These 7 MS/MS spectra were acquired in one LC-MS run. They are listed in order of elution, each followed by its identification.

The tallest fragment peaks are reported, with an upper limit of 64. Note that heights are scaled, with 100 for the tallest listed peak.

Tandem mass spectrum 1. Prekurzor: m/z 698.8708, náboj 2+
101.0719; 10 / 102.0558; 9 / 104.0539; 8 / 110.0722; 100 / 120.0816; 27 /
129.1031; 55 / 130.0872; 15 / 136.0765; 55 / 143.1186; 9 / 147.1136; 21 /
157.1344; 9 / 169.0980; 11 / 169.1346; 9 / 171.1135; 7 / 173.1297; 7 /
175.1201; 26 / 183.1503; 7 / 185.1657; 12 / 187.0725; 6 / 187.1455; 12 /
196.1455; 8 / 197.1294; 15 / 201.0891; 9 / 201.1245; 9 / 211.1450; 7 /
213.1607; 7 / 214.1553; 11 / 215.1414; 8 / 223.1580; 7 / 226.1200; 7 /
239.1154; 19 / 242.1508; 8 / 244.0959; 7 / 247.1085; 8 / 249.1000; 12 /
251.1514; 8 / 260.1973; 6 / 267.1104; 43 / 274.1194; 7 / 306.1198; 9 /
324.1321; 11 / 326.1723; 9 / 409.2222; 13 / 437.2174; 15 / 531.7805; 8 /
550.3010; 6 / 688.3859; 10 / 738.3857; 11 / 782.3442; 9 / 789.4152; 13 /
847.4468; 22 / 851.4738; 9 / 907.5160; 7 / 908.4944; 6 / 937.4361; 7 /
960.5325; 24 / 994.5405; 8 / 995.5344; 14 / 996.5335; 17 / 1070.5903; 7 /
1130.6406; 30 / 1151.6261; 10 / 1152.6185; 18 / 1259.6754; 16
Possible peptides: {"HEGILGAFSGVGPR": 0.90}
Order not shown by the fragments: G6-P13
Marked peaks:
101.0719; 10 <none> / 102.0558; 9 <imm E> / 104.0539; 8 <none> / 110.0722; 100 <imm H> / 120.0816; 27 <imm F> /
129.1031; 55 <none> / 130.0872; 15 <none> / 136.0765; 55 <none> / 143.1186; 9 <none> / 147.1136; 21 <none> /
157.1344; 9 <none> / 169.0980; 11 <none> / 169.1346; 9 <none> / 171.1135; 7 <none> / 173.1297; 7 <none> /
175.1201; 26 <y1> / 183.1503; 7 <none> / 185.1657; 12 <none> / 187.0725; 6 <none> / 187.1455; 12 <none> /
196.1455; 8 <none> / 197.1294; 15 <none> / 201.0891; 9 <none> / 201.1245; 9 <none> / 211.1450; 7 <none> /
213.1607; 7 <none> / 214.1553; 11 <none> / 215.1414; 8 <none> / 223.1580; 7 <none> / 226.1200; 7 <none> /
239.1154; 19 <a2> / 242.1508; 8 <int. LGA> / 244.0959; 7 <none> / 247.1085; 8 <none> / 249.1000; 12 <b2-H2O> /
251.1514; 8 <none> / 260.1973; 6 <none> / 267.1104; 43 <b2> / 274.1194; 7 <none> / 306.1198; 9 <b3-H2O> /
324.1321; 11 <b3> / 326.1723; 9 <none> / 409.2222; 13 <a4> / 437.2174; 15 <b4> / 531.7805; 8 <none> /
550.3010; 6 <b5> / 688.3859; 10 <none> / 738.3857; 11 <none> / 782.3442; 9 <none> / 789.4152; 13 <none> /
847.4468; 22 <y9> / 851.4738; 9 <none> / 907.5160; 7 <none> / 908.4944; 6 <none> / 937.4361; 7 <none> /
960.5325; 24 <y10> / 994.5405; 8 <none> / 995.5344; 14 <none> / 996.5335; 17 <none> / 1070.5903; 7 <none> /
1130.6406; 30 <y12> / 1151.6261; 10 <none> / 1152.6185; 18 <none> / 1259.6754; 16 <y13>

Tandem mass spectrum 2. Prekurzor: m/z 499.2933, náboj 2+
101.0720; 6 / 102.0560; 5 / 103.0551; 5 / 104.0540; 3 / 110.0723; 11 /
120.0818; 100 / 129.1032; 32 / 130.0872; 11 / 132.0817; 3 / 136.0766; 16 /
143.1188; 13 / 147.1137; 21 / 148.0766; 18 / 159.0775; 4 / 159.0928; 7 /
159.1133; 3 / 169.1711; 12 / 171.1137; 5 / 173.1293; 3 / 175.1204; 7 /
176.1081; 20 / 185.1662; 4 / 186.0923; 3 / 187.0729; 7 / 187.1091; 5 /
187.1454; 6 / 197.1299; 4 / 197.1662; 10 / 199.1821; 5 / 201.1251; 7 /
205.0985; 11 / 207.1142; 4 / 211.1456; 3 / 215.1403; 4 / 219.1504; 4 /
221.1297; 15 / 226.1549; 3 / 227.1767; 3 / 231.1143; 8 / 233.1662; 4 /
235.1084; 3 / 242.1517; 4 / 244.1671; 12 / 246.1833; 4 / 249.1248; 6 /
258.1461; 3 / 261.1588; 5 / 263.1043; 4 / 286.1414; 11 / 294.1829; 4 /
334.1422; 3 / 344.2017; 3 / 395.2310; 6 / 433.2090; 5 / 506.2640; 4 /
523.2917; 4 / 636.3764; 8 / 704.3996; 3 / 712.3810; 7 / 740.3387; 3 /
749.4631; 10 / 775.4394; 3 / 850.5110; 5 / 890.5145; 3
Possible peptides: {"FTLLQTFK": 0.99}
Order not shown by the fragments: none
Marked peaks:
101.0720; 6 <imm Q> / 102.0560; 5 <none> / 103.0551; 5 <none> / 104.0540; 3 <none> / 110.0723; 11 <none> /
120.0818; 100 <imm F> / 129.1032; 32 <y1-H2O> / 130.0872; 11 <y1-NH3> / 132.0817; 3 <none> / 136.0766; 16 <none> /
143.1188; 13 <none> / 147.1137; 21 <y1> / 148.0766; 18 <none> / 159.0775; 4 <none> / 159.0928; 7 <none> /
159.1133; 3 <none> / 169.1711; 12 <none> / 171.1137; 5 <none> / 173.1293; 3 <none> / 175.1204; 7 <none> /
176.1081; 20 <none> / 185.1662; 4 <none> / 186.0923; 3 <none> / 187.0729; 7 <none> / 187.1091; 5 <none> /
187.1454; 6 <none> / 197.1299; 4 <none> / 197.1662; 10 <none> / 199.1821; 5 <none> / 201.1251; 7 <none> /
205.0985; 11 <none> / 207.1142; 4 <none> / 211.1456; 3 <none> / 215.1403; 4 <none> / 219.1504; 4 <none> /
221.1297; 15 <a2> / 226.1549; 3 <none> / 227.1767; 3 <none> / 231.1143; 8 <b2-H2O> / 233.1662; 4 <none> /
235.1084; 3 <none> / 242.1517; 4 <none> / 244.1671; 12 <none> / 246.1833; 4 <none> / 249.1248; 6 <b2> /
258.1461; 3 <none> / 261.1588; 5 <none> / 263.1043; 4 <none> / 286.1414; 11 <none> / 294.1829; 4 <y2> /
334.1422; 3 <none> / 344.2017; 3 <b3-H2O> / 395.2310; 6 <y3> / 433.2090; 5 <none> / 506.2640; 4 <y4-NH3> /
523.2917; 4 <y4> / 636.3764; 8 <y5> / 704.3996; 3 <b6> / 712.3810; 7 <none> / 740.3387; 3 <none> /
749.4631; 10 <y6> / 775.4394; 3 <none> / 850.5110; 5 <y7> / 890.5145; 3 <none>

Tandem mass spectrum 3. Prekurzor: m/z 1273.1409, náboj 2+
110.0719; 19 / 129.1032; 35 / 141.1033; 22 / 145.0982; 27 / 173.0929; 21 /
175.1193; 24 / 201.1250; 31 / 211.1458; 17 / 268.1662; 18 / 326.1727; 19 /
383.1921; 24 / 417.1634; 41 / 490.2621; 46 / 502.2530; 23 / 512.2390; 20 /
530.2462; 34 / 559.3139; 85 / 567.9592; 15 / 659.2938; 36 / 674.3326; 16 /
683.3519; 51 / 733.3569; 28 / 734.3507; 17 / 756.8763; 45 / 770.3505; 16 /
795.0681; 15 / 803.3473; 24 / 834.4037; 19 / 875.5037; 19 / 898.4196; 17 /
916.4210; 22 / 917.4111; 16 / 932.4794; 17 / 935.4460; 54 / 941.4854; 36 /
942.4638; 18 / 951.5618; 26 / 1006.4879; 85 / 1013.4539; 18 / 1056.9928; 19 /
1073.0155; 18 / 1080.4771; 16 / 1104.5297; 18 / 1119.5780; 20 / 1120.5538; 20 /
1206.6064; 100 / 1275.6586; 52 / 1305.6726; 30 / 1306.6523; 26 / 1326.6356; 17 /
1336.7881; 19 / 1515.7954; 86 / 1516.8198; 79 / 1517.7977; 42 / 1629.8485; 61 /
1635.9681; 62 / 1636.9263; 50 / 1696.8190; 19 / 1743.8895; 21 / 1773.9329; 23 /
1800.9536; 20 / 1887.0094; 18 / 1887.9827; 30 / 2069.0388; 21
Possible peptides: {"TAEDLESGINPLVSIATTNESQQK": 0.99}
Order not shown by the fragments: T1-A2, E3-D4, S7-G8, P11-L12, N19-E20, S21-K24
Marked peaks:
110.0719; 19 <none> / 129.1032; 35 <y1-H2O> / 141.1033; 22 <none> / 145.0982; 27 <a2> / 173.0929; 21 <b2> /
175.1193; 24 <none> / 201.1250; 31 <int. SI> / 211.1458; 17 <int. PL> / 268.1662; 18 <none> / 326.1727; 19 <none> /
383.1921; 24 <none> / 417.1634; 41 <b4> / 490.2621; 46 <y4> / 502.2530; 23 <a5> / 512.2390; 20 <b5-H2O> /
530.2462; 34 <b5> / 559.3139; 85 <none> / 567.9592; 15 <none> / 659.2938; 36 <b6> / 674.3326; 16 <none> /
683.3519; 51 <none> / 733.3569; 28 <y6> / 734.3507; 17 <none> / 756.8763; 45 <none> / 770.3505; 16 <none> /
795.0681; 15 <none> / 803.3473; 24 <b8> / 834.4037; 19 <y7> / 875.5037; 19 <none> / 898.4196; 17 <b9-H2O> /
916.4210; 22 <b9> / 917.4111; 16 <none> / 932.4794; 17 <none> / 935.4460; 54 <y8> / 941.4854; 36 <none> /
942.4638; 18 <none> / 951.5618; 26 <none> / 1006.4879; 85 <y9> / 1013.4539; 18 <b10-NH3> / 1056.9928; 19 <none> /
1073.0155; 18 <none> / 1080.4771; 16 <none> / 1104.5297; 18 <none> / 1119.5780; 20 <y10> / 1120.5538; 20 <none> /
1206.6064; 100 <y11> / 1275.6586; 52 <none> / 1305.6726; 30 <y12> / 1306.6523; 26 <none> / 1326.6356; 17 <none> /
1336.7881; 19 <none> / 1515.7954; 86 <y14> / 1516.8198; 79 <none> / 1517.7977; 42 <none> / 1629.8485; 61 <y15> /
1635.9681; 62 <none> / 1636.9263; 50 <none> / 1696.8190; 19 <none> / 1743.8895; 21 <none> / 1773.9329; 23 <none> /
1800.9536; 20 <none> / 1887.0094; 18 <y18> / 1887.9827; 30 <none> / 2069.0388; 21 <none>

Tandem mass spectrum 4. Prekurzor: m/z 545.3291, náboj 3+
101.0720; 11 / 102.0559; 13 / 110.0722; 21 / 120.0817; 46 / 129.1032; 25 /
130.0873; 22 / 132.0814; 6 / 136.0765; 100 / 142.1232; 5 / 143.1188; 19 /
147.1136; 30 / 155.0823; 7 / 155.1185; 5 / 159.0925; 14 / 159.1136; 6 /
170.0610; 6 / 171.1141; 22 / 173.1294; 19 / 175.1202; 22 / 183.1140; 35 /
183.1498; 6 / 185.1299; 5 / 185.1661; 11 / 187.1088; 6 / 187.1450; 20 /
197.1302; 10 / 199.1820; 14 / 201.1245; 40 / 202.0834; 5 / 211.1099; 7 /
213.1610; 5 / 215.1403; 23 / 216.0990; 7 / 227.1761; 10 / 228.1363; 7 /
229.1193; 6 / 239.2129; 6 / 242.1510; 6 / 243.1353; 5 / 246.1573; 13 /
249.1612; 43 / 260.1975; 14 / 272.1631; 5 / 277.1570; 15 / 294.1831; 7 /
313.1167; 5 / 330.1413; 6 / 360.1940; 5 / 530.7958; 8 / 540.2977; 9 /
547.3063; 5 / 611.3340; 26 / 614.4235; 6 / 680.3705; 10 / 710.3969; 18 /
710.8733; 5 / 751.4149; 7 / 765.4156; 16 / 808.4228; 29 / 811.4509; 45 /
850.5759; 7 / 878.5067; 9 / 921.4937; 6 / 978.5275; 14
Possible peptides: {"EVNSQIIHVLQLIK": 0.90}
Order not shown by the fragments: E1-V2, N3-V9, L10-Q11
Marked peaks:
101.0720; 11 <imm Q> / 102.0559; 13 <a1> / 110.0722; 21 <imm H> / 120.0817; 46 <none> / 129.1032; 25 <y1-H2O> /
130.0873; 22 <y1-NH3> / 132.0814; 6 <none> / 136.0765; 100 <none> / 142.1232; 5 <none> / 143.1188; 19 <none> /
147.1136; 30 <y1> / 155.0823; 7 <none> / 155.1185; 5 <none> / 159.0925; 14 <none> / 159.1136; 6 <none> /
170.0610; 6 <none> / 171.1141; 22 <none> / 173.1294; 19 <none> / 175.1202; 22 <none> / 183.1140; 35 <none> /
183.1498; 6 <none> / 185.1299; 5 <none> / 185.1661; 11 <none> / 187.1088; 6 <none> / 187.1450; 20 <y3(2+)> /
197.1302; 10 <none> / 199.1820; 14 <none> / 201.1245; 40 <a2> / 202.0834; 5 <none> / 211.1099; 7 <b2-H2O> /
213.1610; 5 <none> / 215.1403; 23 <none> / 216.0990; 7 <none> / 227.1761; 10 <none> / 228.1363; 7 <none> /
229.1193; 6 <b2> / 239.2129; 6 <none> / 242.1510; 6 <none> / 243.1353; 5 <none> / 246.1573; 13 <none> /
249.1612; 43 <none> / 260.1975; 14 <y2> / 272.1631; 5 <none> / 277.1570; 15 <none> / 294.1831; 7 <none> /
313.1167; 5 <none> / 330.1413; 6 <none> / 360.1940; 5 <none> / 530.7958; 8 <none> / 540.2977; 9 <none> /
547.3063; 5 <none> / 611.3340; 26 <none> / 614.4235; 6 <y5> / 680.3705; 10 <none> / 710.3969; 18 <none> /
710.8733; 5 <none> / 751.4149; 7 <none> / 765.4156; 16 <none> / 808.4228; 29 <none> / 811.4509; 45 <none> /
850.5759; 7 <none> / 878.5067; 9 <none> / 921.4937; 6 <none> / 978.5275; 14 <none>

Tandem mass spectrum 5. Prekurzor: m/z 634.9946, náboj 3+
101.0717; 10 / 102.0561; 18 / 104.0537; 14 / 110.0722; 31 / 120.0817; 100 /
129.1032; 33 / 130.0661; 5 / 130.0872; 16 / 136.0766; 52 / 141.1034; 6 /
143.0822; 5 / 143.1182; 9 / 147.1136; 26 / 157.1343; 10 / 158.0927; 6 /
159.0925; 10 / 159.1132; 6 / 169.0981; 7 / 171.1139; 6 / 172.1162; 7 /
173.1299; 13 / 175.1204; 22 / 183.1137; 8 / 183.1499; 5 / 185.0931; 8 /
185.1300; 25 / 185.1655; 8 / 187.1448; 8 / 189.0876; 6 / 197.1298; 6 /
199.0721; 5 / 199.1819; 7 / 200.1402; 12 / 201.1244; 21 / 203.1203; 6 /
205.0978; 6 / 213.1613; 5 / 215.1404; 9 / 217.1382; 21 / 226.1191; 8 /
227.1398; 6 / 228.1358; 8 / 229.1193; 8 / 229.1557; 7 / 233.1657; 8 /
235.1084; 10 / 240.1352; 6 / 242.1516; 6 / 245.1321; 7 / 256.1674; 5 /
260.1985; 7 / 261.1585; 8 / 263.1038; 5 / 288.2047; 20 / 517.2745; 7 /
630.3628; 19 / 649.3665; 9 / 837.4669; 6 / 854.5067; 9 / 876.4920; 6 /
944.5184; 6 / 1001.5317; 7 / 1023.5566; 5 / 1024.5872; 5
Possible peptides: {"IAMETENIGSNILNDLR": 0.90}
Order not shown by the fragments: I1-A2, M3-I8, S10-I12, N14-D15
Marked peaks:
101.0717; 10 <none> / 102.0561; 18 <imm E> / 104.0537; 14 <imm M> / 110.0722; 31 <none> / 120.0817; 100 <none> /
129.1032; 33 <none> / 130.0661; 5 <none> / 130.0872; 16 <none> / 136.0766; 52 <none> / 141.1034; 6 <none> /
143.0822; 5 <none> / 143.1182; 9 <none> / 147.1136; 26 <none> / 157.1343; 10 <a2> / 158.0927; 6 <y1-NH3> /
159.0925; 10 <none> / 159.1132; 6 <none> / 169.0981; 7 <none> / 171.1139; 6 <none> / 172.1162; 7 <none> /
173.1299; 13 <none> / 175.1204; 22 <y1> / 183.1137; 8 <none> / 183.1499; 5 <none> / 185.0931; 8 <none> /
185.1300; 25 <b2> / 185.1655; 8 <none> / 187.1448; 8 <none> / 189.0876; 6 <none> / 197.1298; 6 <none> /
199.0721; 5 <none> / 199.1819; 7 <none> / 200.1402; 12 <none> / 201.1244; 21 <none> / 203.1203; 6 <none> /
205.0978; 6 <none> / 213.1613; 5 <none> / 215.1404; 9 <none> / 217.1382; 21 <none> / 226.1191; 8 <none> /
227.1398; 6 <none> / 228.1358; 8 <none> / 229.1193; 8 <none> / 229.1557; 7 <none> / 233.1657; 8 <none> /
235.1084; 10 <none> / 240.1352; 6 <none> / 242.1516; 6 <none> / 245.1321; 7 <none> / 256.1674; 5 <none> /
260.1985; 7 <none> / 261.1585; 8 <none> / 263.1038; 5 <none> / 288.2047; 20 <y2> / 517.2745; 7 <y4> /
630.3628; 19 <y5> / 649.3665; 9 <none> / 837.4669; 6 <none> / 854.5067; 9 <none> / 876.4920; 6 <none> /
944.5184; 6 <y8> / 1001.5317; 7 <y9> / 1023.5566; 5 <none> / 1024.5872; 5 <none>

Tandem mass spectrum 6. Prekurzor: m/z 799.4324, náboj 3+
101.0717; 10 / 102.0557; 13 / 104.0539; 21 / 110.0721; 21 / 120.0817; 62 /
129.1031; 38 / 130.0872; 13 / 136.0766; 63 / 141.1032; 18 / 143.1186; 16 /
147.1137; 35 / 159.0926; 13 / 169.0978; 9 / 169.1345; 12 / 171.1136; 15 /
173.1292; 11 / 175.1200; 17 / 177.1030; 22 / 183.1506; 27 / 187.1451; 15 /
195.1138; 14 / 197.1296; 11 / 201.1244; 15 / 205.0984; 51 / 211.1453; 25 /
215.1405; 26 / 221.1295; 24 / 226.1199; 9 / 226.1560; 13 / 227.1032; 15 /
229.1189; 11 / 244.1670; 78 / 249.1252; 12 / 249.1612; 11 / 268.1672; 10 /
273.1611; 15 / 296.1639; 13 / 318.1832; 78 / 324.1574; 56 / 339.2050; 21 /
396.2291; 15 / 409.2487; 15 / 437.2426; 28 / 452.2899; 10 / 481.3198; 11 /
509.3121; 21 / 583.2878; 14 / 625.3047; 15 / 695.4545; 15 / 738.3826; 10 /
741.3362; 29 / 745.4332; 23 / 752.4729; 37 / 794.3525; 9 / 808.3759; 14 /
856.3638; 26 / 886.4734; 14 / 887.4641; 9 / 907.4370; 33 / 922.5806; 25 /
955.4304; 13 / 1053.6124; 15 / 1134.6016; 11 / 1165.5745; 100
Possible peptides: {"YISC[Carbamidomethyl]GVAGVPPEIMGIGPAVAIPK": 0.90}
Order not shown by the fragments: Y1-G8, P10-I13, G15-I16, P18-I22
Marked peaks:
101.0717; 10 <none> / 102.0557; 13 <imm E> / 104.0539; 21 <imm M> / 110.0721; 21 <none> / 120.0817; 62 <none> /
129.1031; 38 <y1-H2O> / 130.0872; 13 <y1-NH3> / 136.0766; 63 <imm Y> / 141.1032; 18 <none> / 143.1186; 16 <none> /
147.1137; 35 <y1> / 159.0926; 13 <none> / 169.0978; 9 <none> / 169.1345; 12 <none> / 171.1136; 15 <none> /
173.1292; 11 <none> / 175.1200; 17 <none> / 177.1030; 22 <none> / 183.1506; 27 <none> / 187.1451; 15 <none> /
195.1138; 14 <none> / 197.1296; 11 <none> / 201.1244; 15 <none> / 205.0984; 51 <none> / 211.1453; 25 <none> /
215.1405; 26 <none> / 221.1295; 24 <none> / 226.1199; 9 <int. GPA> / 226.1560; 13 <y2-H2O> / 227.1032; 15 <none> /
229.1189; 11 <none> / 244.1670; 78 <y2> / 249.1252; 12 <none> / 249.1612; 11 <a2> / 268.1672; 10 <int. IGP> /
273.1611; 15 <none> / 296.1639; 13 <none> / 318.1832; 78 <none> / 324.1574; 56 <int. PPE> / 339.2050; 21 <int. IGPA> /
396.2291; 15 <none> / 409.2487; 15 <none> / 437.2426; 28 <int. PPEI> / 452.2899; 10 <int. PAVAI> / 481.3198; 11 <none> /
509.3121; 21 <none> / 583.2878; 14 <none> / 625.3047; 15 <int. PPEIMG> / 695.4545; 15 <y7> / 738.3826; 10 <none> /
741.3362; 29 <none> / 745.4332; 23 <y15(2+)> / 752.4729; 37 <y8> / 794.3525; 9 <none> / 808.3759; 14 <b8> /
856.3638; 26 <none> / 886.4734; 14 <none> / 887.4641; 9 <none> / 907.4370; 33 <b9> / 922.5806; 25 <y10> /
955.4304; 13 <none> / 1053.6124; 15 <y11> / 1134.6016; 11 <none> / 1165.5745; 100 <none>

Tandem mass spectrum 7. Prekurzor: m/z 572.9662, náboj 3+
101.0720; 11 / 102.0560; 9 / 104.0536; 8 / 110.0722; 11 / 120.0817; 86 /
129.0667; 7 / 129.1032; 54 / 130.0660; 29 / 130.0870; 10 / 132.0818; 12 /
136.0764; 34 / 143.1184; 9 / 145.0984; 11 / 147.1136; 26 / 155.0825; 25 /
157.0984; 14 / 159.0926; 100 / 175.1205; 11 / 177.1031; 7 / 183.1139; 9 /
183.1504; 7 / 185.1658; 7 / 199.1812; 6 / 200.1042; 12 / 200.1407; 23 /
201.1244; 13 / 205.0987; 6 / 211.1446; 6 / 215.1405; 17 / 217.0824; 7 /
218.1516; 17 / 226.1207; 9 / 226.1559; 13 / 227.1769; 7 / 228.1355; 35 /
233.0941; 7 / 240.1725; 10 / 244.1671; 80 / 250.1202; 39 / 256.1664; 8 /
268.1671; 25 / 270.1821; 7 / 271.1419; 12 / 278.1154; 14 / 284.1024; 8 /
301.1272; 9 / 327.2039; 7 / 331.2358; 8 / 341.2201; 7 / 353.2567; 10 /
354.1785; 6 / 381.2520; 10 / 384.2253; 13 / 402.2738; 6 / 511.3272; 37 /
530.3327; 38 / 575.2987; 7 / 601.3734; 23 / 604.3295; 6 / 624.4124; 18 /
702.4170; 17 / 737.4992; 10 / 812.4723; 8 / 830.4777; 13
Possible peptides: {"NYSEWNWILPGIPK": 0.90}
Order not shown by the fragments: N1-Y2, S3-W7, P10-I12
Marked peaks:
101.0720; 11 <none> / 102.0560; 9 <imm E> / 104.0536; 8 <none> / 110.0722; 11 <none> / 120.0817; 86 <none> /
129.0667; 7 <none> / 129.1032; 54 <y1-H2O> / 130.0660; 29 <none> / 130.0870; 10 <y1-NH3> / 132.0818; 12 <none> /
136.0764; 34 <imm Y> / 143.1184; 9 <none> / 145.0984; 11 <none> / 147.1136; 26 <y1> / 155.0825; 25 <none> /
157.0984; 14 <none> / 159.0926; 100 <imm W> / 175.1205; 11 <none> / 177.1031; 7 <none> / 183.1139; 9 <none> /
183.1504; 7 <none> / 185.1658; 7 <none> / 199.1812; 6 <none> / 200.1042; 12 <none> / 200.1407; 23 <none> /
201.1244; 13 <none> / 205.0987; 6 <none> / 211.1446; 6 <none> / 215.1405; 17 <none> / 217.0824; 7 <none> /
218.1516; 17 <none> / 226.1207; 9 <none> / 226.1559; 13 <y2-H2O> / 227.1769; 7 <none> / 228.1355; 35 <none> /
233.0941; 7 <none> / 240.1725; 10 <none> / 244.1671; 80 <y2> / 250.1202; 39 <a2> / 256.1664; 8 <y5(2+)> /
268.1671; 25 <int. LPG> / 270.1821; 7 <none> / 271.1419; 12 <none> / 278.1154; 14 <b2> / 284.1024; 8 <none> /
301.1272; 9 <none> / 327.2039; 7 <none> / 331.2358; 8 <none> / 341.2201; 7 <none> / 353.2567; 10 <none> /
354.1785; 6 <none> / 381.2520; 10 <int. ILPG> / 384.2253; 13 <none> / 402.2738; 6 <none> / 511.3272; 37 <y5> /
530.3327; 38 <none> / 575.2987; 7 <none> / 601.3734; 23 <none> / 604.3295; 6 <none> / 624.4124; 18 <y6> /
702.4170; 17 <none> / 737.4992; 10 <y7> / 812.4723; 8 <none> / 830.4777; 13 <none>
Probable co-eluting peptide: GVINIVSGFGATAGAAIAK, 3+, precursor 573.00. Ions: b2 157.0984, y2 218.1516, b3 270.1821, y3 331.2358, b4 384.2253, y4 402.2738, y6 530.3327, y7 601.3734, y8 702.4170, y10 830.4777

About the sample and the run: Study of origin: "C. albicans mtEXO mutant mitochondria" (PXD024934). This one is from Candida albicans. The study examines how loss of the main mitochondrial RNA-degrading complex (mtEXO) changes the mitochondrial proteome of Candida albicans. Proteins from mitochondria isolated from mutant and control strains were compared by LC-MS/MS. Isolated mitochondria; filter-aided sample preparation with trypsin digestion on 30 kDa spin filters; LC-MS/MS on an LTQ Orbitrap Elite. Digestion protease: trypsin. These are HCD spectra acquired on LTQ Orbitrap Elite.